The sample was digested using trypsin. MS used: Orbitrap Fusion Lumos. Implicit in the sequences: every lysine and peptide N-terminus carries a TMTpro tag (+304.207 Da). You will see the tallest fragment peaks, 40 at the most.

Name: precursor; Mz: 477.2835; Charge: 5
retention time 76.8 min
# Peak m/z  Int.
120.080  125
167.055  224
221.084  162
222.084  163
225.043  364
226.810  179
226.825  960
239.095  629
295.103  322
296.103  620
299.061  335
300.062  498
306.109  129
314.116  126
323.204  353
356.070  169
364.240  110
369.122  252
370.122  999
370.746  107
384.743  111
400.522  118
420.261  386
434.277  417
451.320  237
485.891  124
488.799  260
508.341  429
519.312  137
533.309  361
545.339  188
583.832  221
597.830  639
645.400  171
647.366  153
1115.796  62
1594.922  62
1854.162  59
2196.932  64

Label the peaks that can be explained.
y1 451.320
y2 508.341
y3 645.400
y3++ 323.204
y6++ 488.799
y7++ 545.339
b4++ 384.743
b5++ 420.261
b7++ 533.309
b8++ 597.830
b9++ 647.366
imm(F) 120.080

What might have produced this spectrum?
1. RHGLAPEEVLAFIHGK [0.99]

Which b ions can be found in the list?
b4, b5, b7, b8 and b9.

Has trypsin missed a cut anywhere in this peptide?
Yes, 1: after R1.

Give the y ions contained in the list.
y1, y2, y3, y6 and y7.